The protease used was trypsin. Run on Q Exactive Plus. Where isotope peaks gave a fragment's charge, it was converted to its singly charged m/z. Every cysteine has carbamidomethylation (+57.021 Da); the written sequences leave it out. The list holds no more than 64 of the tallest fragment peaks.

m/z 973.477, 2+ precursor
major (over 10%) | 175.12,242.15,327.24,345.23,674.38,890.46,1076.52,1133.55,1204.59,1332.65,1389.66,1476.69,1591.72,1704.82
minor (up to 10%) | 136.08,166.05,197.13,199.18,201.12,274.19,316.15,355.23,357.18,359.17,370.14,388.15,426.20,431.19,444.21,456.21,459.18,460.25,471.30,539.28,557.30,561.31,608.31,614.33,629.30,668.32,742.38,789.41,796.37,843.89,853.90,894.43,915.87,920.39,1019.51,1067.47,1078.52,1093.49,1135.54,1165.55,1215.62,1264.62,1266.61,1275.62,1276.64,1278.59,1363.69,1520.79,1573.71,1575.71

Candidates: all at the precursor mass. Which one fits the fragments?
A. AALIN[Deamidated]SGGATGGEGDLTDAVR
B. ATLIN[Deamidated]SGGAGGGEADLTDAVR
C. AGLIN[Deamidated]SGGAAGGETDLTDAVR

Answer: C
Totals of matched b and y ions: 7 for A, 7 for B and 24 for C.

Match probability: 0.99
Identified fragments:
* 175.12 = y1
* 242.15 = b3
* 274.19 = y2
* 316.15 = internal IN[Deamidated]S
* 327.24 = a4
* 345.23 = y3
* 355.23 = b4
* 460.25 = y4
* 539.28 = b6-H2O
* 557.30 = b6
* 561.31 = y5
* 614.33 = b7
* 674.38 = y6
* 742.38 = b9
* 789.41 = y7
* 796.37 = y17^2
* 843.89 = y18-H2O^2
* 890.46 = y8
* 1019.51 = y9
* 1076.52 = y10
* 1133.55 = y11
* 1204.59 = y12
* 1275.62 = y13
* 1332.65 = y14
* 1389.66 = y15
* 1476.69 = y16
* 1573.71 = y17-H2O
* 1591.72 = y17
* 1704.82 = y18